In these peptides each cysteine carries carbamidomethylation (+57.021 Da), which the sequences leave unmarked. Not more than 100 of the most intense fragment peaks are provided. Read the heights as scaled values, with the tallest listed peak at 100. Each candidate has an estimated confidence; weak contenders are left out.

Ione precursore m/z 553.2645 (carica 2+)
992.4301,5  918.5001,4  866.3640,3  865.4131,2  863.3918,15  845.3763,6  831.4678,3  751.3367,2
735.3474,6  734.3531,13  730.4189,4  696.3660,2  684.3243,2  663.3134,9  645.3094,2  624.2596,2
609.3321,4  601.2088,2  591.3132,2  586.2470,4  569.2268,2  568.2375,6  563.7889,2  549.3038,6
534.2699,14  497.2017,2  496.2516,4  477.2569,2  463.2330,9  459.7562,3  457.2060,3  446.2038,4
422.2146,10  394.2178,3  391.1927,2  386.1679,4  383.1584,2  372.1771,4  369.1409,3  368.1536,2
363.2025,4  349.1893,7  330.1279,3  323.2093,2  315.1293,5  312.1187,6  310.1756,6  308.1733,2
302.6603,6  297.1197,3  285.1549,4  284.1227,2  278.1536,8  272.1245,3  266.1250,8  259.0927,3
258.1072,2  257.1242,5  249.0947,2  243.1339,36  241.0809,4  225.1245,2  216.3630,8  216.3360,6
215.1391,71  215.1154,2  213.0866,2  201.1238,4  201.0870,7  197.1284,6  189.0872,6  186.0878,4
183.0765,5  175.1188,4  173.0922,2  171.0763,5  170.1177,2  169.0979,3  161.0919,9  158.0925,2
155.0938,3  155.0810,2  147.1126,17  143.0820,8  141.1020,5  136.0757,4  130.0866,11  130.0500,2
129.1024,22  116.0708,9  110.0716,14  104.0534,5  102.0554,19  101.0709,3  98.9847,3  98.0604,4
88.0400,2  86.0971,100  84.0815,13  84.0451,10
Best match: LEEAEANAMK
Conf.: 0.99
Lower-ranked matches: none
PTMs: none; Elemental formula: C45H76N12O18S; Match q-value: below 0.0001; Protein: Myosin heavy chain (EmuJ_000920900, A0A068YE18); Position in protein: 1782-1791; Species: Echinococcus multilocularis; Order not shown by the fragments: none
Labelled peaks: imm. L/I = 86.10, a2 = 215.14, b2 = 243.13, y1-H2O = 129.10, imm. E = 102.06, y1 = 147.11, y8 = 863.39, y5 = 534.27, y7 = 734.35, imm. K-NH3 = 84.08, y1-NH3 = 130.09, imm. E-H2O = 84.05, y4 = 463.23, y6 = 663.31, y2 = 278.15, y3 = 349.19, int EA = 201.09, int EEA-H2O = 312.12, y8-H2O = 845.38, int ANA = 257.12, imm. M = 104.05, int EA-H2O = 183.08, y9 = 992.43, int EAN = 315.13, int AEAN = 386.17, int EE-H2O = 241.08, y4-NH3 = 446.20, int AN = 186.09, b3 = 372.18, int EEA = 330.13, int AEA = 272.12, int EE = 259.09, int EAN-H2O = 297.12, int AN-CO = 158.09, int EA-CO = 173.09, b2-H2O = 225.12

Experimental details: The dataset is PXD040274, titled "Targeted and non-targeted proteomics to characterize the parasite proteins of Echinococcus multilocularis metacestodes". Sample: Echinococcus multilocularis. Sample conditions: material: metacestode vesicle tissue; method: nanoLC C18, Q Exactive, data-dependent label-free. Proteolytic enzyme: trypsin. MS2 fragmentation method: HCD.